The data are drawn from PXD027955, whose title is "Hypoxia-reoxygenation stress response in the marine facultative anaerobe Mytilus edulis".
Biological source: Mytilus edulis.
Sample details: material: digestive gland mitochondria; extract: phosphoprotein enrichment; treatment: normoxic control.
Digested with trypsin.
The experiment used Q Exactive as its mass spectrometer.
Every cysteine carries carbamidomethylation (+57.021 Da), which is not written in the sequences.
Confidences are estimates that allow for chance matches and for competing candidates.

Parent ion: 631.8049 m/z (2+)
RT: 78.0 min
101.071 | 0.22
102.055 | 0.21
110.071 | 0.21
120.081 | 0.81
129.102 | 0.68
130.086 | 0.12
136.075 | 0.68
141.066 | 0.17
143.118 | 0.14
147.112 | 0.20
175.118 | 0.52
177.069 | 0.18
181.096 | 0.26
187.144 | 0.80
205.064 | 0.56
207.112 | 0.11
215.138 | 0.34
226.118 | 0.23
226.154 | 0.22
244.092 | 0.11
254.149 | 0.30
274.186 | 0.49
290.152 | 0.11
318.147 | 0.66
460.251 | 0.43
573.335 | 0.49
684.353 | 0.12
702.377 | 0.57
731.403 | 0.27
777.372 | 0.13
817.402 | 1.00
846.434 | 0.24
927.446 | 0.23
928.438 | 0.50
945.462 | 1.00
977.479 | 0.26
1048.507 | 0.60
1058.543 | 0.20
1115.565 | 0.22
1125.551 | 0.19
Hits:
  M[+15.9949]GLQDELGEVR (99%)
Elemental formula: C51H87N15O20S | Intensity explained: 55% | Bond coverage: 9 of 10 | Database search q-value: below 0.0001 | Protein: Protein 4.1 homolog,Cytoskeletal protein 4.1,Band 4.1-like protein 1,Band 4.1-like protein 2,Protein 4.1,Band 4.1-like protein 3 (MEDL_32026, A0A8S3SC82) | Organism: Mytilus edulis | Neutral mass: 1261.595 Da | Residues the ladder does not order: G8-E9
Peak assignments: imm Q = 101.071, imm E = 102.055, b(2)-CH4SO = 141.066, y(1) = 175.118, a(2) = 177.069, b(2) = 205.064, internal QD = 244.092, b(3)-CH4SO = 254.149, y(2) = 274.186, a(3) = 290.152, b(3) = 318.147, y(4) = 460.251, y(5) = 573.335, y(6) = 702.377, y(7) = 817.402, y(8)-H2O = 927.446, y(8)-NH3 = 928.438, y(8) = 945.462, y(9) = 1058.543, y(10) = 1115.565